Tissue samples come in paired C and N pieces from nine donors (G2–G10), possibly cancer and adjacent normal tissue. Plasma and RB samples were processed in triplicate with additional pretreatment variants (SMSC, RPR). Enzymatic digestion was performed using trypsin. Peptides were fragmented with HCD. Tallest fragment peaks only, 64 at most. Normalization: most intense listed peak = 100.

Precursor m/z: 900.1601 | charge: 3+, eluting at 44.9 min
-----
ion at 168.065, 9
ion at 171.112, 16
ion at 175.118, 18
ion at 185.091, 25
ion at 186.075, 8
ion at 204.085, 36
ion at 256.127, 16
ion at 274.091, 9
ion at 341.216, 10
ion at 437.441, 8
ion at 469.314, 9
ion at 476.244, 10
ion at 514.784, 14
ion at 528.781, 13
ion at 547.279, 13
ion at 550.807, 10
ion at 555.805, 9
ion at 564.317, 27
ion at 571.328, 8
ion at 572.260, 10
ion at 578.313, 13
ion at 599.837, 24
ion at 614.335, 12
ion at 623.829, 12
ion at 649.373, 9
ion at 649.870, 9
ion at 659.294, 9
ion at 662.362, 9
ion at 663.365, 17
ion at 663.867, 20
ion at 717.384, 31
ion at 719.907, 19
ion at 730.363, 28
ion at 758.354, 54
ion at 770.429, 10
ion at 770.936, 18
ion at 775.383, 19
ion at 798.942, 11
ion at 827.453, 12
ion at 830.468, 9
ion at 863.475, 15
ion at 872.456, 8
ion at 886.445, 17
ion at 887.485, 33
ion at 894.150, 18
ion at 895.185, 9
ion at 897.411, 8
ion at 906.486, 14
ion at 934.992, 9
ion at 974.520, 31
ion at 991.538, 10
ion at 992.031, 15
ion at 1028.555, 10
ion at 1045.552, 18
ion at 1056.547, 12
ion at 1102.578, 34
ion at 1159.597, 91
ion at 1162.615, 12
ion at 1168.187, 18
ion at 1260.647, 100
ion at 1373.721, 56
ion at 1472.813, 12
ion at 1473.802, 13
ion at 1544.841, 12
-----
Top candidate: [+42.0106]-AAAC[+57.0215]RSVKGLVAVITGGASGLGLATAER (0.99)
Modified residues: acetylation on the N-terminus and carbamidomethylation on C4 | Elemental formula: C114H200N36O37S | Monoisotopic mass: 2697.4596 Da | Share of listed intensity explained: 71% | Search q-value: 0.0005
Interpreted peaks:
- y14, 1260.647
- y13, 1159.597
- y15, 1373.721
- b7, 758.354
- y12, 1102.578
- y9, 887.485
- y7, 717.384
- y10, 974.520
- a7, 730.363
- b2, 185.091
- b13(2+) iso1, 663.867
- b14(2+), 719.907
- y1, 175.118
- b15(2+) iso1, 770.936
- y11, 1045.552
- prec-H2O(3+), 894.150
- b8, 886.445
- b13(2+), 663.365
- GL internal, 171.112
- b3, 256.127
- b19(2+), 906.486
- b11(2+), 578.313
- y5, 547.279
- b10(2+), 528.781
- y16, 1472.813
- b17(2+), 827.453
- b10, 1056.547
- b16(2+), 798.942
- b5, 572.260
- y4, 476.244
- b21(2+), 991.538
- b15(2+), 770.429
- a10, 1028.555
- GLVA internal, 341.216
- b6, 659.294
- b20(2+), 934.992
- y8, 830.468